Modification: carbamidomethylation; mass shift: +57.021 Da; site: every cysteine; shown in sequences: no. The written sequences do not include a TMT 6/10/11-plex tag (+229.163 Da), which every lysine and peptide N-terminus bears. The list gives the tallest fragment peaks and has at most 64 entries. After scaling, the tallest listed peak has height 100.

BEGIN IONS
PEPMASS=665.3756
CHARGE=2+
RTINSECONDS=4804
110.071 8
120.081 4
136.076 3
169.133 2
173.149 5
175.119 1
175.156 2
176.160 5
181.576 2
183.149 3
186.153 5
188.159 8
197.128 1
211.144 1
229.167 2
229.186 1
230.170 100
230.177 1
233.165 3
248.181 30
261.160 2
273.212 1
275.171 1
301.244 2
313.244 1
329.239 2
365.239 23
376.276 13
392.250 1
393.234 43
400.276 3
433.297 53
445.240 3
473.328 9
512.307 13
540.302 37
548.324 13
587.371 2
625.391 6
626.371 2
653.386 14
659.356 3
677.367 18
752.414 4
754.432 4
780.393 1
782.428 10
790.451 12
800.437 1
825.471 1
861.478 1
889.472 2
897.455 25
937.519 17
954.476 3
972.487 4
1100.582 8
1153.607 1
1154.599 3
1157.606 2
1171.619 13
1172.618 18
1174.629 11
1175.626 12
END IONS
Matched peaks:
376.276	y1
433.297	y2
548.324	y3
677.367	y4
790.451	y5
937.519	y6
393.234	b1
540.302	b2
653.386	b3
782.428	b4
897.455	b5
954.476	b6
659.356	y4-H2O
365.239	a1
512.307	a2
625.391	a3
754.432	a4
233.165	int(FI-CO)
261.160	int(FI)
120.081	imm. F
136.076	imm. Y
230.170	cleaved tag
Proposed sequence: YFIEDGK
Estimated confidence: 85%
Other candidates: YFLEDGK 10%
Leucine and isoleucine cannot be told apart here.
Modified residues: only the fixed ones
Formula: C57[13C]8H98N10[15N]2O17
Precursor error: -1.2 ppm
Intensity explained: 69%
Backbone bonds with an ion: 6 of 6
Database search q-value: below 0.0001
Measured neutral mass: 1328.737 Da
Order not fixed by the main ion series: none

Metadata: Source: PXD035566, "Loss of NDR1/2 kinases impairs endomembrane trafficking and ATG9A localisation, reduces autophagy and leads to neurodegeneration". Sample from Mus musculus. Proteolytic enzyme: trypsin. Instrument: Orbitrap Eclipse, HCD.